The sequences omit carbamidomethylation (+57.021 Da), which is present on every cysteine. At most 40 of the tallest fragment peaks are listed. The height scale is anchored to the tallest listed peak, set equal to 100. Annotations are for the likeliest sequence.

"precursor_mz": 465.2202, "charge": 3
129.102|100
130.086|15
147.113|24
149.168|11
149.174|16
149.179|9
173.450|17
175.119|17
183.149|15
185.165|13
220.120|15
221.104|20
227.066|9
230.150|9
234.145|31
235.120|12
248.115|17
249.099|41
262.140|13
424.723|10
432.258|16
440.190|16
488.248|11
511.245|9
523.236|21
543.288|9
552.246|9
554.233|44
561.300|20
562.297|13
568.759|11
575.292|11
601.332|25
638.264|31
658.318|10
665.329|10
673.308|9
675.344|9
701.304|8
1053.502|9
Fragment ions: 147.11 -> y1 +K | 432.26 -> y3 +ER | 561.30 -> y4 +E | 675.34 -> y5 +N | 575.29 -> y9^2 | 129.10 -> y1-H2O | 130.09 -> y1-NH3 | 543.29 -> y4-H2O | 658.32 -> y5-NH3 | 227.07 -> b2-H2O | 440.19 -> b4-H2O | 554.23 -> b5-H2O | 701.30 -> b6-H2O
Hits:
1. EDGRNFNEERK | confident
Modifications: none
Formula: C56H88N20O22
Monoisotopic mass: 1392.6382 Da
Error: +0.4 ppm
Species: Fusobacterium nucleatum
Order not shown by the fragments: E1-D2, G3-F6, E9-R10

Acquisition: The sample originates from Fusobacterium nucleatum subsp. nucleatum ATCC 23726. The study maps transcript 5' and 3' ends in Fusobacterium nucleatum and characterises FoxJ, a sigma E-dependent small RNA. Proteomics compared cells overexpressing FoxJ from a plasmid with empty-plasmid controls, by analysis of an excised SDS gel band and by label-free total proteome analysis. Sample conditions: strain: ATCC 23726; material: cells; genome: NZ_CP028109.1. Cleaved with trypsin. Acquisition: HCD on Orbitrap Fusion.